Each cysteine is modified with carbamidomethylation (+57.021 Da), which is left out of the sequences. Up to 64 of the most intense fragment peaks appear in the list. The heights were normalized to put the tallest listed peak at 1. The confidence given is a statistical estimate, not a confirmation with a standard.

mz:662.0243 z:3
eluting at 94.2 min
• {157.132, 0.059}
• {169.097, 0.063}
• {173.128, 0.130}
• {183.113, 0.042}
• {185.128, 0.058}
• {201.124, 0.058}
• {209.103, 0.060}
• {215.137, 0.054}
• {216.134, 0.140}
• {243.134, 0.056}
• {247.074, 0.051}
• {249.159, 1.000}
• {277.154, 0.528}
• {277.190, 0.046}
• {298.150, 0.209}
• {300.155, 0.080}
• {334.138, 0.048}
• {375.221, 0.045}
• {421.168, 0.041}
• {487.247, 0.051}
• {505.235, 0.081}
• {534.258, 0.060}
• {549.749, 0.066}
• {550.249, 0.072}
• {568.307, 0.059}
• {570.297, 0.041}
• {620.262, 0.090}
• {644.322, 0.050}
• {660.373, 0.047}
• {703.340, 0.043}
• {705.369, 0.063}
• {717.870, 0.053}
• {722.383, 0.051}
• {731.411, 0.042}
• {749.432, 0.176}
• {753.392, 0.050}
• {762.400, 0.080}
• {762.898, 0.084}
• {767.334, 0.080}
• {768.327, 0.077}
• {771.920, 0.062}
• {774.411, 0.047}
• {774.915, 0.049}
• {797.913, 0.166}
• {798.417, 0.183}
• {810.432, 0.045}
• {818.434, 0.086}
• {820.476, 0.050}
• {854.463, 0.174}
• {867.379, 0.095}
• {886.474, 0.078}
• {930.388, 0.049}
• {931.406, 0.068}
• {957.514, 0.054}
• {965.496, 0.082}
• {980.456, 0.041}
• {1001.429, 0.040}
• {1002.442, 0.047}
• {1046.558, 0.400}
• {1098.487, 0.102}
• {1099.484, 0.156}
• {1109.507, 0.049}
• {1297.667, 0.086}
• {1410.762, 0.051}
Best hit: YLIADFSKPEAPLQIHAA (confidence 0.90)
Modified residues: none; Formula: C93H142N22O26; Intensity explained: 58%; Bonds covered: 7 of 17; Neutral mass: 1983.051 Da; Order not shown by the fragments: Y1-L2, D5-K8, P9-E10, P12-I15, H16-A18
Matched peaks: 298.150 y3, 749.432 y7, 375.221 y7^2, 820.476 y8, 1046.558 y10, 762.400 y14^2, 797.913 y15^2, 854.463 y16^2, 277.154 b2, 753.392 y14-18^2, 705.369 b6-18, 249.159 a2, 157.132 IA-28 internal, 169.097 AP internal, 185.128 IA internal, 209.103 HA internal, 216.134 SK internal, 300.155 IAD internal, 334.138 ADF internal, 762.898 y14^2 iso1, 798.417 y15^2 iso1

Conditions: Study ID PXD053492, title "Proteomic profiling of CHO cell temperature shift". Species of origin: Cricetulus griseus. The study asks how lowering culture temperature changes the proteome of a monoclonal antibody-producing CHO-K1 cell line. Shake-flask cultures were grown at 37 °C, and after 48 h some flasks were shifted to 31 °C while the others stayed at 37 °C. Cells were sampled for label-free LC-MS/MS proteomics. The proteins underwent trypsin digestion. How were the spectra acquired? On Orbitrap Eclipse, using HCD.